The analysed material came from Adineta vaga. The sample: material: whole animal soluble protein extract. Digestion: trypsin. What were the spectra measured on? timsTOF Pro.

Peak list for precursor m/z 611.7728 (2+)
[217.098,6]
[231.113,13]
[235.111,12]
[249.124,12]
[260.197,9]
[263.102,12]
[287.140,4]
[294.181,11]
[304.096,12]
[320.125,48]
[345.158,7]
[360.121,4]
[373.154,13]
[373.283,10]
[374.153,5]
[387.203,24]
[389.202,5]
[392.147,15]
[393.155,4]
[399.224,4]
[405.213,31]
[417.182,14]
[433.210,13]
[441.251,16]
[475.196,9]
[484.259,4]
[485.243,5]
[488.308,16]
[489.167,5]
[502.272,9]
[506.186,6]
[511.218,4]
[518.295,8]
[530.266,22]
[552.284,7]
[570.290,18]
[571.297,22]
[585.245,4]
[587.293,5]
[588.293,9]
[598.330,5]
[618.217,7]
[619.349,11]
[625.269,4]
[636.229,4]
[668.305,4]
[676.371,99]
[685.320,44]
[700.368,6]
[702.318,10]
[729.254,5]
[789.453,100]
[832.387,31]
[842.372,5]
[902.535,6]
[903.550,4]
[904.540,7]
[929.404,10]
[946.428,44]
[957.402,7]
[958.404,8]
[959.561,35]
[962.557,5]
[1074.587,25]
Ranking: {"EFNFDEFFK": 0.99}
Modified residues: none
Elemental formula: C60H75N11O17
Precursor mass error: -2.6 ppm
Share of listed intensity explained: 25%
Cleavages seen: 6 of 8
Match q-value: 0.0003
Precursor neutral mass: 1221.531 Da
Residues whose order the peaks leave open: E1-F2, F8-K9
Fragment matches: 249.124 a2+, 294.181 y2+, 373.154 b3-H2O+, 392.147 internal FDE, 441.251 y3+, 506.186 internal NFDE, 552.284 y4-H2O+, 570.290 y4+, 636.229 b5-NH3+, 685.320 y5+, 832.387 y6+, 929.404 y7-NH3+, 946.428 y7+